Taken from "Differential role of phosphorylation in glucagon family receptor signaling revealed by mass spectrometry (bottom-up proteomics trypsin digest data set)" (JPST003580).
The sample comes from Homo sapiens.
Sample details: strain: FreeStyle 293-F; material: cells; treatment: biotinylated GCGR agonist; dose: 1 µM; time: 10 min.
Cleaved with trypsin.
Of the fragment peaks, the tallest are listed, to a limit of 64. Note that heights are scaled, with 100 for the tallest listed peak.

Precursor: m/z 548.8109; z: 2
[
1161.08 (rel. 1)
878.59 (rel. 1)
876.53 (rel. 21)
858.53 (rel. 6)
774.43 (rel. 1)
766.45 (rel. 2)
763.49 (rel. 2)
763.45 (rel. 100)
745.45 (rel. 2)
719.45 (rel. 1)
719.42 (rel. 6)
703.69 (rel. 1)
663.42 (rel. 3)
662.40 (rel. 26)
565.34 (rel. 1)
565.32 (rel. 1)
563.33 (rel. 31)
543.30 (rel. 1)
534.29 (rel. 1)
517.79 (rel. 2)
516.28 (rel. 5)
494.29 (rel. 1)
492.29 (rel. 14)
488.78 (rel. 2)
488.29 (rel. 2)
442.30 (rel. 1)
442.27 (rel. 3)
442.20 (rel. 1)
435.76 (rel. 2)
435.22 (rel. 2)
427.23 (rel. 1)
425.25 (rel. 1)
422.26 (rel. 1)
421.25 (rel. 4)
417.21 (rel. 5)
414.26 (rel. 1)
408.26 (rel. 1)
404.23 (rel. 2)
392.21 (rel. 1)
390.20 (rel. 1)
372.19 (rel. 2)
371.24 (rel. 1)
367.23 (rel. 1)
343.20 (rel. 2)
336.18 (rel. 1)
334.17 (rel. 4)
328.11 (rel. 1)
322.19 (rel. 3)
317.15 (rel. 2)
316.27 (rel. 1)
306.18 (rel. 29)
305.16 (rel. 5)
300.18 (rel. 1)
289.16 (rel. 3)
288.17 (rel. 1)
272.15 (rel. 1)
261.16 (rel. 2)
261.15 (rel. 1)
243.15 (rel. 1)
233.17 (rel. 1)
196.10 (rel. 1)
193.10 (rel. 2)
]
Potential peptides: {"[Carbamidomethyl]-YLTVAAVFR": "85%"}
PTMs: carbamidomethylation on the N-terminus | Molecular formula: C52H81N13O13 | Monoisotopic mass: 1095.6077 Da | Precursor error: -0.4 ppm | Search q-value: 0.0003 | Precursor neutral mass: 1095.607 Da
Labelled peaks:
- 322.19: y2
- 421.25: y3
- 492.29: y4
- 563.33: y5
- 662.40: y6
- 763.45: y7
- 876.53: y8
- 334.17: b2
- 435.22: b3
- 534.29: b4
- 305.16: y2-NH3
- 404.23: y3-NH3
- 745.45: y7-H2O
- 858.53: y8-H2O
- 417.21: b3-H2O
- 516.28: b4-H2O
- 306.18: a2
- 343.20: internal TVAA